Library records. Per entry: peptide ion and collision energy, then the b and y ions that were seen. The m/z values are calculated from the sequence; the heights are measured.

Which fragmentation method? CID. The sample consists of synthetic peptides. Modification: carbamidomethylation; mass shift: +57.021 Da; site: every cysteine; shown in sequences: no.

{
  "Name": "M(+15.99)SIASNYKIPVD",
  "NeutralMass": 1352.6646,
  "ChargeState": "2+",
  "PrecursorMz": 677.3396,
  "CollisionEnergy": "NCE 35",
  "mass_to_charge": [235.07,330.17,348.16,419.20,424.73,443.25,503.76,506.23,512.76,560.31,561.29,571.34,610.82,620.27,734.41,783.33,848.45,911.43,935.48,1006.52,1024.51,1119.60],
  "rel": [0.02,0.44,0.07,0.04,0.02,0.05,0.01,0.01,0.03,0.01,0.06,0.08,0.30,0.08,0.05,0.05,0.04,0.06,0.11,0.21,1.00,0.02],
  "ion": ["b2","y3","b3","b4","y7++","y4","y9++","b5","b9++","y10++","b10++","y5","b11++","b6","y6","b7","y7","b8","y8","y9","b9","y10"]
}

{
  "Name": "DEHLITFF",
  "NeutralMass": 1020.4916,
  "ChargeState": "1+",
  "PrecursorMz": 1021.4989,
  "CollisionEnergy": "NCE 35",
  "mass_to_charge": [382.14,495.22,608.30,640.37,709.35,777.43,856.42,906.47],
  "rel": [0.39,0.66,1.00,0.02,0.53,0.19,0.97,0.05],
  "ion": ["b3","b4","b5","y5","b6","y6","b7","y7"]
}

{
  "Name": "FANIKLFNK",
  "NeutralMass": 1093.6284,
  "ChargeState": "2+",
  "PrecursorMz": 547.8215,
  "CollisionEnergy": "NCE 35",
  "mass_to_charge": [219.11,261.16,325.21,333.16,381.75,408.22,417.75,438.77,446.24,474.77,521.31,574.33,649.40,687.42,762.49,834.49,876.53,947.57,948.53],
  "rel": [0.21,0.17,0.01,0.50,0.02,0.29,0.36,1.00,0.22,0.62,0.59,0.03,0.84,0.18,0.29,0.21,0.51,0.06,0.22],
  "ion": ["b2","y2","y5++","b3","y6++","y3","b7++","y7++","b4","b8++","y4","b5","y5","b6","y6","b7","y7","y8","b8"]
}

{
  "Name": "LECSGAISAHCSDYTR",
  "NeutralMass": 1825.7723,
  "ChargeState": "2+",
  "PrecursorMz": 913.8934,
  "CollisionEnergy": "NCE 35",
  "mass_to_charge": [403.16,439.23,490.20,505.21,513.74,547.22,548.73,554.26,593.75,605.27,618.26,637.27,640.79,641.29,669.30,694.78,712.81,731.34,776.31,792.83,801.32,818.37,826.84,857.35,889.41,938.38,1009.42,1026.47,1096.45,1186.50,1209.53,1273.53,1280.57,1337.59,1388.56,1424.62,1551.62,1584.65,1652.67],
  "rel": [0.02,0.18,0.01,0.04,0.02,0.02,0.04,0.05,0.01,0.03,0.09,0.01,0.04,0.15,0.09,0.01,0.10,0.09,0.06,0.77,0.36,0.03,0.03,0.10,0.05,0.60,0.29,0.21,1.00,0.08,0.29,0.02,0.09,0.10,0.16,0.08,0.07,0.03,0.03],
  "ion": ["b3","y3","b4","y8++","b10++","b5","y9++","y4","b11++","y10++","b6","b12++","y11++","y5","y12++","b13++","y13++","b7","b14++","y14++","y6","b8","b15++","y15++","b9","y7","y8","b10","y9","b11","y10","b12","y11","y12","b13","y13","b14","y14","b15"]
}

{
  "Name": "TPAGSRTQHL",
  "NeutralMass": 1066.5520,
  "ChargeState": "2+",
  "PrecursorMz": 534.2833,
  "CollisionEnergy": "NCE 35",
  "mass_to_charge": [199.11,269.16,270.14,327.17,336.18,397.22,400.21,414.20,435.23,468.74,483.76,498.27,570.30,654.37,671.35,741.40,798.42,799.41,869.46,936.46],
  "rel": [0.06,0.19,0.10,0.02,0.02,0.03,0.08,0.01,0.30,1.00,0.61,0.03,0.06,0.04,0.04,0.05,0.18,0.41,0.19,0.02],
  "ion": ["b2","y2","b3","b4","b7++","y3","b8++","b5","y8++","b9++","y9++","y4","b6","y5","b7","y6","y7","b8","y8","b9"]
}

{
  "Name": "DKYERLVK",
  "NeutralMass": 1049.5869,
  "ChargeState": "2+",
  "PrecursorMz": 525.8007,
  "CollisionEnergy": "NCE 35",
  "mass_to_charge": [244.13,404.24,407.19,452.75,468.29,515.37,536.24,644.41,692.34,805.42,807.47,904.49],
  "rel": [0.04,0.08,0.04,0.10,1.00,0.09,0.02,0.08,0.01,0.03,0.30,0.21],
  "ion": ["b2","y6++","b3","b7++","y7++","y4","b4","y5","b5","b6","y6","b7"]
}

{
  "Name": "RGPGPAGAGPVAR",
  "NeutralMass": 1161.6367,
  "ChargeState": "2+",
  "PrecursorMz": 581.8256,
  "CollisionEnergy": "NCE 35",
  "mass_to_charge": [175.12,214.13,246.16,268.65,297.16,311.18,332.68,361.19,368.20,398.23,409.72,426.74,442.28,459.25,465.26,475.26,494.77,499.30,503.78,536.29,570.34,593.32,627.36,664.35,698.39,721.37,795.45,818.43,852.47,917.50,949.52,988.53,1006.54],
  "rel": [0.25,0.04,0.06,0.03,0.04,0.02,0.01,0.13,0.10,0.07,0.24,0.02,0.09,0.27,0.03,0.15,0.20,0.15,0.16,0.17,0.12,0.09,0.20,0.32,0.05,0.75,0.23,0.03,0.12,0.62,0.61,0.92,1.00],
  "ion": ["y1","b2","y2","b6++","b7++","b3","b8++","b9++","b4","y9++","b10++","y10++","y4","b11++","b5","y11++","b12++","y5","y12++","b6","y6","b7","y7","b8","y8","b9","y9","b10","y10","b11","y11","b12","y12"]
}

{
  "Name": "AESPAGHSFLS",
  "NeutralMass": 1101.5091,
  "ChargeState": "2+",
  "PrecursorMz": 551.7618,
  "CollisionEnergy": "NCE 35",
  "mass_to_charge": [201.09,219.13,288.12,366.20,385.17,408.21,442.70,451.72,453.23,456.21,499.24,513.23,516.24,647.31,650.29,718.35,737.32,815.40,884.39,902.44,997.47],
  "rel": [0.08,0.05,0.08,0.01,0.02,0.06,0.21,0.23,0.01,0.05,1.00,0.02,0.03,0.02,0.03,0.02,0.01,0.17,0.11,0.17,0.07],
  "ion": ["b2","y2","b3","y3","b4","y8++","b9++","y9++","y4","b5","b10++","b6","y10++","y6","b7","y7","b8","y8","b9","y9","b10"]
}

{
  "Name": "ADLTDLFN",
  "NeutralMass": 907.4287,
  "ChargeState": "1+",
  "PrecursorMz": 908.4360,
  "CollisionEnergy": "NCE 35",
  "mass_to_charge": [393.21,508.24,516.23,609.29,629.31,722.37,776.38],
  "rel": [0.01,0.02,0.04,0.03,0.31,0.03,1.00],
  "ion": ["y3","y4","b5","y5","b6","y6","b7"]
}